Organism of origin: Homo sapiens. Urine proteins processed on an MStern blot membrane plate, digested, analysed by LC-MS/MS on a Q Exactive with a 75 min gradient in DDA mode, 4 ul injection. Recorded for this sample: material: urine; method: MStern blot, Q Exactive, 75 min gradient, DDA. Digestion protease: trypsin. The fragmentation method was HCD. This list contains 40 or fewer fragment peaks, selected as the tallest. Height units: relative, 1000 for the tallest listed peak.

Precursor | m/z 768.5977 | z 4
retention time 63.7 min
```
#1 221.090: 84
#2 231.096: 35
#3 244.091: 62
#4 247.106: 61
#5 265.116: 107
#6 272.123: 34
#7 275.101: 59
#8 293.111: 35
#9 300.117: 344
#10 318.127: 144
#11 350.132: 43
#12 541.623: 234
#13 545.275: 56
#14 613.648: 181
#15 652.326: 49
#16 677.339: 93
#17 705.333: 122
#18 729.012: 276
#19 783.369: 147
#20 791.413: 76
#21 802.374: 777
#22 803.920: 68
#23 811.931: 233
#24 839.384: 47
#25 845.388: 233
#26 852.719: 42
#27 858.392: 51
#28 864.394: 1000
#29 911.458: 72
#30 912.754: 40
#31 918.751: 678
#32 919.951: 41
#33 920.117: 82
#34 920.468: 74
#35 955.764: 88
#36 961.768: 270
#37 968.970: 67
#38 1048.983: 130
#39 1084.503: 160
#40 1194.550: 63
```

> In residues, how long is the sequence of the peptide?
27 residues in total.

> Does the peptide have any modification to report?
Yes, this peptide has carbamidomethylation on C10.

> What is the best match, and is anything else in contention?
STEYGEGYAC(cam)DTDLRGWYRFVGQGGAR (confidence 99%)

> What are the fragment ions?
545.275 = y(6), 791.413 = y(8), 677.339 = y(12)^2, 811.931 = y(14)^2, 541.623 = y(14)^3, 613.648 = y(16)^3, 705.333 = y(18)^3, 729.012 = y(19)^3, 783.369 = y(20)^3, 802.374 = y(21)^3, 845.388 = y(22)^3, 864.394 = y(23)^3, 918.751 = y(24)^3, 961.768 = y(25)^3, 318.127 = b(3), 911.458 = y(16)-NH3^2, 968.970 = y(17)-NH3^2, 1048.983 = y(18)-NH3^2, 1084.503 = y(19)-NH3^2, 1194.550 = y(21)-NH3^2, 300.117 = b(3)-H2O, 221.090 = YG internal, 231.096 = TE internal, 244.091 = GEG internal, 265.116 = EY-CO internal, 275.101 = EY-H2O internal, 293.111 = EY internal, 350.132 = EYG internal

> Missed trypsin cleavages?
2 missed: after R15 and R19.

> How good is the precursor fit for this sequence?
Computed m/z 768.5980, giving -0.4 ppm error.

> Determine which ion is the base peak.
At m/z 864.394 the ion is y(23)^3, which denotes the last 23 residues (GEGYACDTDLRGWYRFVGQGGAR), charge 3+.

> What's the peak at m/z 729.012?
The peak at m/z 729.012 comes from y(19)^3, that is, the last 19 residues (ACDTDLRGWYRFVGQGGAR), charge 3+.